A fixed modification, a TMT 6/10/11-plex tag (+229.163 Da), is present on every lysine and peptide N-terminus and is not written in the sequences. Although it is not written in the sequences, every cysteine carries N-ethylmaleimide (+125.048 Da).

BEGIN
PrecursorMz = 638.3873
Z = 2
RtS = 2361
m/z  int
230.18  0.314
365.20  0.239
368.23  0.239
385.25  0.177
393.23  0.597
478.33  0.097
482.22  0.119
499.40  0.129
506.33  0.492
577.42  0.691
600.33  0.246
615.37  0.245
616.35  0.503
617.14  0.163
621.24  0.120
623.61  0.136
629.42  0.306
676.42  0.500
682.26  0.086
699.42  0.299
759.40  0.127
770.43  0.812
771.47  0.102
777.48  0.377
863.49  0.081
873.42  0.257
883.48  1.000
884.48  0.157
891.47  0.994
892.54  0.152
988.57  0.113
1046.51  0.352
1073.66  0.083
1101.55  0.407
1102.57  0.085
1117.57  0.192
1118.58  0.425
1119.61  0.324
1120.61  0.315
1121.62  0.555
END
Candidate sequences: {"YLAVTNPLR": "99%"}
Mass error: +4.0 ppm
Cleavages seen: 8 of 8
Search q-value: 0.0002
From protein: Beta-3 adrenergic receptor (Adrb3, P25962)
Protein's organism: Mus musculus
Neutral mass: 1274.760 Da
Stretches of unproven order: none
Fragment matches:
- a1, 365.20
- y3-17, 368.23
- y3, 385.25
- b1, 393.23
- a2, 478.33
- y4-17, 482.22
- y4, 499.40
- b2, 506.33
- b3, 577.42
- y5, 600.33
- precursor-18^2, 629.42
- b4, 676.42
- y6, 699.42
- b5-18, 759.40
- y7, 770.43
- y7 M+1, 771.47
- b5, 777.48
- a6, 863.49
- b6-18, 873.42
- y8, 883.48
- y8 M+1, 884.48
- b6, 891.47
- b6 M+1, 892.54
- b7, 988.57
- a8, 1073.66
- b8, 1101.55
- b8 M+1, 1102.57

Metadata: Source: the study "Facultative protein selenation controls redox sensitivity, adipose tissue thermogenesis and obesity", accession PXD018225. The sample material stems from Mus musculus. The digestion used trypsin. The measurements used LTQ Orbitrap Velos as the mass spectrometer and CID for fragmentation. The fragment scans are low resolution (about ±0.5 m/z).